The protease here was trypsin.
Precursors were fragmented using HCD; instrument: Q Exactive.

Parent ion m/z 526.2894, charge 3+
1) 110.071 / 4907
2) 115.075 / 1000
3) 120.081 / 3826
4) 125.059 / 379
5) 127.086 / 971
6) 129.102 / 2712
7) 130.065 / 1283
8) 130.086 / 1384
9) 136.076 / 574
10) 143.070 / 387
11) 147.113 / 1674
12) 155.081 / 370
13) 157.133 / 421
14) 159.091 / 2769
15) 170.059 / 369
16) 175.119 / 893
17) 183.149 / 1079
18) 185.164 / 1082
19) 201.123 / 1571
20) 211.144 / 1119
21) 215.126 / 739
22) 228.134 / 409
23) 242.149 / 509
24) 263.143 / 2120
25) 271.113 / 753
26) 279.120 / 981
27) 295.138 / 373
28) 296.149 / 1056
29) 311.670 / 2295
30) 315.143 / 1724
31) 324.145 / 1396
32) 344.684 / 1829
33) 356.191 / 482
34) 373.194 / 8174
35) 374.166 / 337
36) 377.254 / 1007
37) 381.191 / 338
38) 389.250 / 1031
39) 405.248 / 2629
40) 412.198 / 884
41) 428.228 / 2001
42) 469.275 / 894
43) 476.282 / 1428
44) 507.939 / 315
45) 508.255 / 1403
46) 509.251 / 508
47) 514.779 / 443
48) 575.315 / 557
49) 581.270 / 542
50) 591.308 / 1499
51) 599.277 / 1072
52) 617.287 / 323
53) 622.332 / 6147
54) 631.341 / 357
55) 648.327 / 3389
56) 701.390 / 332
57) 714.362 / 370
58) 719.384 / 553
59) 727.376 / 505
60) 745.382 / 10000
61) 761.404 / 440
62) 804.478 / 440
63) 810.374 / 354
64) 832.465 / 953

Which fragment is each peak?
745.38 = y6 | 373.19 = y6²⁺ | 622.33 = b5 | 648.33 = y5 | 159.09 = immonium W | 129.10 = y1-H2O | 405.25 = internal-LPPP | 428.23 = b3 | 315.14 = b2 | 147.11 = y1 | 591.31 = y4 | 476.28 = y3 | 508.26 = b4-NH3 | 130.09 = y1-NH3 | 211.14 = internal-LP | 183.15 = internal-LP-CO | 599.28 = internal-PGDSK(+114.04) | 389.25 = y2 | 127.09 = internal-PG-CO | 832.47 = b7 | 575.32 = y10²⁺ | 719.38 = b6 | 242.15 = internal-QL | 727.38 = y6-H2O | 804.48 = a7 | 155.08 = internal-PG

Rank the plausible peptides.
1. WQLPPPLPGDSK(+114.04)K, 99%

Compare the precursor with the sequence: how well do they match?
With a calculated m/z of 526.2876, the error comes to +3.4 ppm.

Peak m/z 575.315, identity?
m/z 575.315 corresponds to y10²⁺, i.e. the last 10 residues (PPPLPGDSKK), charge 2+.

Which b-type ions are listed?
b2, b3, b5, b6 and b7.

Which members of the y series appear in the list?
y1, y2, y3, y4, y5, y6 and y10.